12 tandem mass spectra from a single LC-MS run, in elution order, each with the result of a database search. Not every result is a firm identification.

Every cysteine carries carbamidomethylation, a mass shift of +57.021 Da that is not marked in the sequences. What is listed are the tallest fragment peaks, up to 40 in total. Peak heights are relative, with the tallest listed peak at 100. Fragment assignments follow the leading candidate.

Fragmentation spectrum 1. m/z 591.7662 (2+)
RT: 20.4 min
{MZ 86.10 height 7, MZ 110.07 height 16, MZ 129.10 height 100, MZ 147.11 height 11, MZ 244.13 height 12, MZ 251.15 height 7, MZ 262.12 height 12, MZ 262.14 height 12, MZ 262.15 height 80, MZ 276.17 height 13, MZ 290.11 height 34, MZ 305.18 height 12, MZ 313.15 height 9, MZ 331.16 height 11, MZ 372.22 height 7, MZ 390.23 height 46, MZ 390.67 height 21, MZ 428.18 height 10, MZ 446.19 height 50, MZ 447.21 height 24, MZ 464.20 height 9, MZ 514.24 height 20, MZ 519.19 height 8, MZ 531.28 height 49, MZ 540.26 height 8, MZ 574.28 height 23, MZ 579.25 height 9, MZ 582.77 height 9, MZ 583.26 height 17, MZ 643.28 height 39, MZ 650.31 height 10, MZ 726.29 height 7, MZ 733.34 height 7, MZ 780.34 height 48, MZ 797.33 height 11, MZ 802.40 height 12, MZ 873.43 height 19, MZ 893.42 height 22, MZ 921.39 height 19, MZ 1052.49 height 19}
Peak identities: y2 (262.15); y4 (514.24); y5 (643.28); y6 (780.34); y6 2+ (390.67); y7 (893.42); y7 2+ (447.21); b2 (290.11); b4 (540.26); b7 (921.39); a2 (262.12); precursor-H2O 2+ (582.77); internal LH (251.15); internal HEHD (519.19); immonium L/I (86.10); immonium H (110.07)
Proposed peptides: {"SW(+15.99)LHEHDSR": "moderate, 75%", "anything else": "very low, 25%"}
Neutral mass: 1181.518 Da

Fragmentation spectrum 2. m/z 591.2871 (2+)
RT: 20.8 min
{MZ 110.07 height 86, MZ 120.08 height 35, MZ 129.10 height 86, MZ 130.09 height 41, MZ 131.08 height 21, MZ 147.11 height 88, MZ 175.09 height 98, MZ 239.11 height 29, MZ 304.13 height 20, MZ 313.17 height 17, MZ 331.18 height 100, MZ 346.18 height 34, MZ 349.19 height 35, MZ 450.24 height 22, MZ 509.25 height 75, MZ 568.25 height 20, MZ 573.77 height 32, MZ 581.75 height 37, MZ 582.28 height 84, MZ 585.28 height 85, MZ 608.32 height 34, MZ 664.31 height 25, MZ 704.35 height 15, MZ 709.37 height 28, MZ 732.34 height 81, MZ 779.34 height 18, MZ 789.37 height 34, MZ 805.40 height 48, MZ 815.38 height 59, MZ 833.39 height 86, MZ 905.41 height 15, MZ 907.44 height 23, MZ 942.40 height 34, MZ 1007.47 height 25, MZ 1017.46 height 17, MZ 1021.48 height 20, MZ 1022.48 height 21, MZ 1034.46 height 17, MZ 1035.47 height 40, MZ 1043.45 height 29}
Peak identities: y1 (147.11); y2 (349.19); y3 (450.24); b5 (585.28); b6 (732.34); b7 (833.39); b8 (1035.47); y1-H2O (129.10); y1-NH3 (130.09); y2-H2O (331.18); b5-NH3 (568.25); b7-H2O (815.38); b8-H2O (1017.46); a6 (704.35); a7 (805.40); a8 (1007.47); precursor-H2O 2+ (582.28); internal TW(+15.99) (304.13); immonium F (120.08)
Proposed peptides: {"QRGNEFTW(+15.99)K": "high, 90%"}
Monoisotopic mass: 1180.5625 Da
Mass error: -2.4 ppm
Neutral mass: 1180.560 Da

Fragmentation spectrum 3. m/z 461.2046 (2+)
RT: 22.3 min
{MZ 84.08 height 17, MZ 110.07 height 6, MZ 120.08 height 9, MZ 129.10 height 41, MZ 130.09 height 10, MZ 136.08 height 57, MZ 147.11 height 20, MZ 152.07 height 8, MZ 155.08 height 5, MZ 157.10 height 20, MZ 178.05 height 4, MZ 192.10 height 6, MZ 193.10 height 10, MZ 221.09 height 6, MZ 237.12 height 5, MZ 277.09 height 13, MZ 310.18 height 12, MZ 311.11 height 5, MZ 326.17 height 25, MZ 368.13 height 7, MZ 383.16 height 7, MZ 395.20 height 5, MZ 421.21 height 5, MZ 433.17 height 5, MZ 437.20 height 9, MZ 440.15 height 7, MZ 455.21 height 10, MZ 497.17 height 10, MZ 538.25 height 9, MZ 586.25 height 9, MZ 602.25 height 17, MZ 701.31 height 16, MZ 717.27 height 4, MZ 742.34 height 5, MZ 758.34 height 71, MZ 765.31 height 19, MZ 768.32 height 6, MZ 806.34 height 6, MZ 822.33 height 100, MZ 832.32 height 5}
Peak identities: y1 (147.11); y2 (310.18); y4 (602.25); y5 (765.31); y5 2+ (383.16); y6 (822.33); b2 (157.10); y1-NH3 (130.09); y3-H2O (421.21); a2 (129.10); internal GY-CO (193.10); internal GY (221.09); immonium K-NH3 (84.08); immonium Y (136.08)
Proposed peptides: {"VGYM(+31.99)EYK": "high, 90%"}
Monoisotopic mass: 920.3950 Da
Mass error: -0.3 ppm
Neutral mass: 920.395 Da

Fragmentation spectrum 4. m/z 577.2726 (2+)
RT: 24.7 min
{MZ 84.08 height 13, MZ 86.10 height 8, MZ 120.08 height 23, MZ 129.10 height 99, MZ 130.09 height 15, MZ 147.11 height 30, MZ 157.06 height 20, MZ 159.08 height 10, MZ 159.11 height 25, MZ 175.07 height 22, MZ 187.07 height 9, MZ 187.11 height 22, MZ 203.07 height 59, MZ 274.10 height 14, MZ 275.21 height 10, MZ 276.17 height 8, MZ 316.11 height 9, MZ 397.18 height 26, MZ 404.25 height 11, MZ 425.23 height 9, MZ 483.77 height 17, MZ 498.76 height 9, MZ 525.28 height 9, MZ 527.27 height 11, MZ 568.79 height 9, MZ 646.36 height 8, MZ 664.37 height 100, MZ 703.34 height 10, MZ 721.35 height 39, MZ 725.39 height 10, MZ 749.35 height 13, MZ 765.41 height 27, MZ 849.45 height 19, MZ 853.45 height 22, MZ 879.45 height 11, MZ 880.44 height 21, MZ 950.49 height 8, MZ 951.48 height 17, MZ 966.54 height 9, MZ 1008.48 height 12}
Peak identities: y1 (147.11); y4 (404.25); y6 (664.37); y7 (765.41); y8 (880.44); y9 (951.48); b2 (203.07); b3 (274.10); y1-H2O (129.10); y1-NH3 (130.09); y6-H2O (646.36); a2 (175.07); immonium K-NH3 (84.08)
Proposed peptides: {"SDAN(+0.98)TPYGTVK": "very high, 99%"}
Monoisotopic mass: 1152.5299 Da
Mass error: +0.7 ppm
Neutral mass: 1152.531 Da

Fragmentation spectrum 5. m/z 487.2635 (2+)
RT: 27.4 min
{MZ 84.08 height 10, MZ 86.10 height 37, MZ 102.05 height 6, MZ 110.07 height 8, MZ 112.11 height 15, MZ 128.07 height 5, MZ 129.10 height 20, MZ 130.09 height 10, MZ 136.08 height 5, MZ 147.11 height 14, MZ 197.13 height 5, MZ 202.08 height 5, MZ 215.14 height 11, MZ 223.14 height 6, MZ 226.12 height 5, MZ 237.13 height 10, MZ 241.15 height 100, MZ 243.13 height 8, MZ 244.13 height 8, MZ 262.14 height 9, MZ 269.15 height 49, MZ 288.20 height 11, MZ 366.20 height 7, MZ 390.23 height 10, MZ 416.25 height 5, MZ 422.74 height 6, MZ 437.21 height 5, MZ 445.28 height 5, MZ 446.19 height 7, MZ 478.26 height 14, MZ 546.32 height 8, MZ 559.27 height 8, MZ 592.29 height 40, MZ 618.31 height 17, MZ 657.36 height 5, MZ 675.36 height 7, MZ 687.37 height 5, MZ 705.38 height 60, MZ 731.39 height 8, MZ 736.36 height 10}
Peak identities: no ion series assigned
Proposed peptides: unidentified
Neutral mass: 972.512 Da

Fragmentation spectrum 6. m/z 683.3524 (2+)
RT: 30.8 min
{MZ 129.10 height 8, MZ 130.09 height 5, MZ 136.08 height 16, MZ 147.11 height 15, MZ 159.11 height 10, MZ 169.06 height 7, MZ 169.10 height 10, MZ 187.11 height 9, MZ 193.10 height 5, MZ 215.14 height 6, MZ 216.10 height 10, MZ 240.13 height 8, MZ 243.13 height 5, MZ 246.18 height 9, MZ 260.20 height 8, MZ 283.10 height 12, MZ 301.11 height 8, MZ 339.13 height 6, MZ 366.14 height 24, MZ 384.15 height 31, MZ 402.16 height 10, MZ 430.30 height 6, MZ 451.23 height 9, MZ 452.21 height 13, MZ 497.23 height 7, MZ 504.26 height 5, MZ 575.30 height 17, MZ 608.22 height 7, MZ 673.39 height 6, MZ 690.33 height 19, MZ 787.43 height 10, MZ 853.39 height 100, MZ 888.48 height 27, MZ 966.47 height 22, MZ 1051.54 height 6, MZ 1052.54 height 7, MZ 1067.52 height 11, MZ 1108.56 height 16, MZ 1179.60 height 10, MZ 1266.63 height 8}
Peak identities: y1 (147.11); y2 (260.20); y4 (430.30); y6 (673.39); y7 (787.43); y8 (888.48); y9 (1051.54); y10 (1108.56); y11 (1179.60); y12 (1266.63); b2 (187.11); y1-H2O (129.10); y1-NH3 (130.09); b2-H2O (169.10); b3-H2O (240.13); a2 (159.11); internal SAG (216.10); internal N(+0.98)QG (301.11); immonium Y (136.08); y9 isotope (1052.54)
Proposed peptides: {"VSAGYTNN(+0.98)QGILK": "low, 60%", "VSAGYTNNQ(+0.98)GILK": "very low, 35%"}
Too few site-determining ions to place the modification firmly.
Neutral mass: 1364.690 Da

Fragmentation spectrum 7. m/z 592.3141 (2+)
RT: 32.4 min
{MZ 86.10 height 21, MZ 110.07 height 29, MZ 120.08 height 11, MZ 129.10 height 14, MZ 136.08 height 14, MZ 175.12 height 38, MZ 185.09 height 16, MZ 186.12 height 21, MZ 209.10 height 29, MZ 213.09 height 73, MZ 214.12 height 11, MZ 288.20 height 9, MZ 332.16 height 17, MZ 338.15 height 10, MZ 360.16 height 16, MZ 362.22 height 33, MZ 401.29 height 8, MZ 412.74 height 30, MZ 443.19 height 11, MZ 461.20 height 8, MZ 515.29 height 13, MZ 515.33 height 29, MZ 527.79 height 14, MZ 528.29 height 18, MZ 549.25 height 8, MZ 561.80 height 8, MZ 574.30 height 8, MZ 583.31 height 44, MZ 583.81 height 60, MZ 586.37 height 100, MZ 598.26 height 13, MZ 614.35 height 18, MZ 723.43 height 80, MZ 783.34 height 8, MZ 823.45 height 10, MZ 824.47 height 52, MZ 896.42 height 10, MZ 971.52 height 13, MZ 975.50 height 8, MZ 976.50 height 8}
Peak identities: y1 (175.12); y2 (288.20); y3 (401.29); y4 (515.33); y5 (586.37); y6 (723.43); y6 2+ (362.22); y7 (824.47); y7 2+ (412.74); b2 (213.09); b3 (360.16); b4 (461.20); b5 (598.26); b7 (783.34); b8 (896.42); b4-H2O (443.19); a2 (185.09); a3 (332.16); precursor-H2O 2+ (583.31); internal HA (209.10); immonium L/I (86.10); immonium H (110.07); immonium F (120.08); precursor-H2O 2+ isotope (583.81)
Proposed peptides: {"(+26.02)-EGFTHANIIR": "moderate, 75%", "anything else": "very low, 25%"}
Neutral mass: 1182.614 Da

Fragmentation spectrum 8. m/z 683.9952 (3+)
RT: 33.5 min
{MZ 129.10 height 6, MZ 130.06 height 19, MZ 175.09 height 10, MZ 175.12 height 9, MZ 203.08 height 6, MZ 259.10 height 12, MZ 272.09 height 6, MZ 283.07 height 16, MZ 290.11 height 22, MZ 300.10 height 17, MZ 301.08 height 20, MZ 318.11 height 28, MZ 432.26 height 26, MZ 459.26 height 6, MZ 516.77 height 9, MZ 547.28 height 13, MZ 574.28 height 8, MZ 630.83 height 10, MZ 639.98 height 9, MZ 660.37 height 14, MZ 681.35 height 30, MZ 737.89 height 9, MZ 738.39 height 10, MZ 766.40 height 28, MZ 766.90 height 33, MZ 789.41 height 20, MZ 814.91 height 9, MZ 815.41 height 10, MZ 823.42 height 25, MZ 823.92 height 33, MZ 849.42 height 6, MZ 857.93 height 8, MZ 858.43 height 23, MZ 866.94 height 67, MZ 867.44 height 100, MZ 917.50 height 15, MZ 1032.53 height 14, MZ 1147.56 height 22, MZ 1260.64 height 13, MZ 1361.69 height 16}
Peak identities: y1 (175.12); y3 (432.26); y4 (547.28); y5 (660.37); y6 (789.41); y7 (917.50); y7 2+ (459.26); y8 (1032.53); y8 2+ (516.77); y9 (1147.56); y9 2+ (574.28); y10 (1260.64); y10 2+ (630.83); y11 (1361.69); y11 2+ (681.35); y12 2+ (737.89); y13 2+ (766.40); y14 2+ (823.42); y15 2+ (866.94); b2 (318.11); y14-NH3 2+ (814.91); y15-H2O 2+ (857.93); y15-NH3 2+ (858.43); b2-H2O (300.10); a2 (290.11); internal SNG (259.10); y12 2+ isotope (738.39); y13 2+ isotope (766.90); y14-NH3 2+ isotope (815.41); y14 2+ isotope (823.92); y15 2+ isotope (867.44)
Proposed peptides: {"DW(+15.99)SNGLTLDDKEIDKER": "moderate, 75%", "anything else": "very low, 25%"}
Neutral mass: 2048.964 Da

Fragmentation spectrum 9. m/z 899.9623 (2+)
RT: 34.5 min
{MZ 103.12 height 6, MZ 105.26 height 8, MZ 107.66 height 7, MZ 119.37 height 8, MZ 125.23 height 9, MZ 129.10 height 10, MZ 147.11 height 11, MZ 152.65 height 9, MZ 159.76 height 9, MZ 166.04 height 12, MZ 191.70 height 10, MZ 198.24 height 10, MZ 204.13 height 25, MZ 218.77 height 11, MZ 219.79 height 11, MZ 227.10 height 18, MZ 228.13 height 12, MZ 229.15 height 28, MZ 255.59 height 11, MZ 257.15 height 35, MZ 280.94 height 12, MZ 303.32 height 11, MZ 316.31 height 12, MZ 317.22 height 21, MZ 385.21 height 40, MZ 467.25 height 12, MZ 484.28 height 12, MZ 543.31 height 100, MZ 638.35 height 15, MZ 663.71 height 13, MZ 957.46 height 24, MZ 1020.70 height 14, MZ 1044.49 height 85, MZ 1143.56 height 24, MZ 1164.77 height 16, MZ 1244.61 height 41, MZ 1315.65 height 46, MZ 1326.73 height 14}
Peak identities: y1 (147.11); y2 (204.13); y3 (317.22); y5 (543.31); y9 (957.46); y10 (1044.49); y11 (1143.56); y12 (1244.61); y13 (1315.65); b2 (257.15); b3 (385.21); b4 (484.28); y1-H2O (129.10); b4-NH3 (467.25); b6-H2O (638.35); a2 (229.15); internal PE (227.10); internal QV (228.13)
Proposed peptides: {"IE(+14.02)QVATVSANNDPEIGK": "high, 90%"}
Monoisotopic mass: 1797.9109 Da
Mass error: -0.5 ppm
Neutral mass: 1797.910 Da

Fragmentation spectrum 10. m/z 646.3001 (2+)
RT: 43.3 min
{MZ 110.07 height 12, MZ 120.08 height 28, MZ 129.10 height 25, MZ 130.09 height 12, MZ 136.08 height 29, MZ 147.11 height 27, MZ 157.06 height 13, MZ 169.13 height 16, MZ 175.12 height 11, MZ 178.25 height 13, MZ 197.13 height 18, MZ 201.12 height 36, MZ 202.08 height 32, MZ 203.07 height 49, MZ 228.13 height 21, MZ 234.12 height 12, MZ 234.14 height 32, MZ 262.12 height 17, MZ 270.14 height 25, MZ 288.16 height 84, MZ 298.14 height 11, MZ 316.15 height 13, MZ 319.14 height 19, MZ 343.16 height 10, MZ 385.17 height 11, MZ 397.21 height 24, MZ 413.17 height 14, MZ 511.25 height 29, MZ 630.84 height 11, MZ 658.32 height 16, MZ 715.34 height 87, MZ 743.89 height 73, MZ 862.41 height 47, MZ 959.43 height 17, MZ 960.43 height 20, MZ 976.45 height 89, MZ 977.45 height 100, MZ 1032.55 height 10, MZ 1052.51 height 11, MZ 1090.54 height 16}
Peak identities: y1 (147.11); y2 (234.14); y3 (397.21); y4 (511.25); y5 (658.32); y6 (715.34); y7 (862.41); y8 (976.45); b2 (203.07); b3 (316.15); y1-H2O (129.10); y1-NH3 (130.09); y8-NH3 (959.43); b3-H2O (298.14); b4-NH3 (413.17); a3 (288.16); internal IN (228.13); internal NF-CO (234.12); internal NF (262.12); internal NFG (319.14); internal N(+0.98)IN (343.16); immonium F (120.08); immonium Y (136.08); y8-NH3 isotope (960.43); y8 isotope (977.45)
Proposed peptides: {"SN(+0.98)INFGFNYSK": "high, 95%"}
Monoisotopic mass: 1290.5881 Da
Mass error: -1.9 ppm
Neutral mass: 1290.586 Da

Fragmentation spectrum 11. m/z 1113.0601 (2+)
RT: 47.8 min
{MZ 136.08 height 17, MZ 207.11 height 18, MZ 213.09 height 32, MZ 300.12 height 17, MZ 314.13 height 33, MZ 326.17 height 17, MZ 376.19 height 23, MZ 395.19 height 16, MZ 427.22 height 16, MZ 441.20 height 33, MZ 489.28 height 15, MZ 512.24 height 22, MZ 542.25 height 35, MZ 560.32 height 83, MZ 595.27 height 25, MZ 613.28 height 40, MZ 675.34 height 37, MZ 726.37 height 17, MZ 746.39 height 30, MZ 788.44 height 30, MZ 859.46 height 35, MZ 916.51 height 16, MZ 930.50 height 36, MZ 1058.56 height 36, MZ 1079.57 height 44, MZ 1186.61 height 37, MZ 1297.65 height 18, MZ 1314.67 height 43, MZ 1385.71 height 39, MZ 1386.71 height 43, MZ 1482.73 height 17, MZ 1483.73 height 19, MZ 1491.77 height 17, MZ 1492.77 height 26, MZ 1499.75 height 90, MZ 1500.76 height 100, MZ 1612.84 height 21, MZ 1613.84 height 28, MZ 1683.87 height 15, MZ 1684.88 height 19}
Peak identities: y3 (376.19); y4 (489.28); y5 (560.32); y6 (675.34); y8 (859.46); y9 (930.50); y10 (1058.56); y11 (1186.61); y12 (1314.67); y13 (1385.71); y14 (1499.75); y15 (1612.84); y16 (1683.87); b3 (314.13); b4 (427.22); b5 (542.25); b6 (613.28); b7 (726.37); y12-NH3 (1297.65); y14-NH3 (1482.73); b6-H2O (595.27); internal PD (213.09); internal PDL (326.17); internal PDLD (441.20); internal PDLDA (512.24); y13 isotope (1386.71); y14-NH3 isotope (1483.73); y14 isotope (1500.76); y15 isotope (1613.84); y16 isotope (1684.88)
Proposed peptides: {"TPDLDAINAQQQAALDALNSR": "moderate, 75%", "anything else": "very low, 25%"}
Neutral mass: 2224.106 Da

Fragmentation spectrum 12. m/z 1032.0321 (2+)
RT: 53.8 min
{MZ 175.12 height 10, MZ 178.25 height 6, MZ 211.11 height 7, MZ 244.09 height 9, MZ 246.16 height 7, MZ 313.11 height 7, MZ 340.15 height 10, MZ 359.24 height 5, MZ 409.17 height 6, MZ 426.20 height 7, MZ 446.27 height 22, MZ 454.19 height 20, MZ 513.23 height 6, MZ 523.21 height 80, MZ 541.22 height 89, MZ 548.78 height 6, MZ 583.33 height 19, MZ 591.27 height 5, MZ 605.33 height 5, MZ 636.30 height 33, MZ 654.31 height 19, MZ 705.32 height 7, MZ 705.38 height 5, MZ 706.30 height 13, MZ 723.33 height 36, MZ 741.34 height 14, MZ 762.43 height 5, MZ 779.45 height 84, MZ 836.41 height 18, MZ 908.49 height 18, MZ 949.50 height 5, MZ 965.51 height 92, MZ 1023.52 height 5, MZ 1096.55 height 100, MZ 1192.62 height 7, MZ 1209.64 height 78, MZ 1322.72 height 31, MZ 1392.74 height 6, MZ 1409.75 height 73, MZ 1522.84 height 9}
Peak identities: y1 (175.12); y2 (246.16); y3 (359.24); y4 (446.27); y5 (583.33); y7 (779.45); y8 (908.49); y9 (965.51); y10 (1096.55); y10 2+ (548.78); y11 (1209.64); y12 (1322.72); y13 (1409.75); y13 2+ (705.38); y14 (1522.84); b2 (211.11); b3 (340.15); b4 (454.19); b5 (541.22); b6 (654.31); b7 (741.34); y7-NH3 (762.43); y11-NH3 (1192.62); b5-H2O (523.21); b6-H2O (636.30); b7-H2O (723.33); b8-H2O (836.41); b9-H2O (949.50); a4 (426.20); a5 (513.23); precursor-NH3 2+ (1023.52); internal EN (244.09)
Proposed peptides: {"(-18.01)-EVENSLSLLMGEPVHSIAR": "moderate, 75%", "anything else": "very low, 25%"}
Neutral mass: 2062.050 Da

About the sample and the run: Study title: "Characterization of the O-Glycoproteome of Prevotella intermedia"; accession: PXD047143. Organism(s): Prevotella intermedia ATCC 25611 = DSM 20706. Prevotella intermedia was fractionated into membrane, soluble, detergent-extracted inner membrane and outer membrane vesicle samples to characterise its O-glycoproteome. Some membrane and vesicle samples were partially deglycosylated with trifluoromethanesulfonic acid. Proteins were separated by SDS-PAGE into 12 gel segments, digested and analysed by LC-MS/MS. Conditions of this sample: strain: ATCC 25611. The protease here was trypsin. For these measurements the instrument was Orbitrap Fusion Lumos.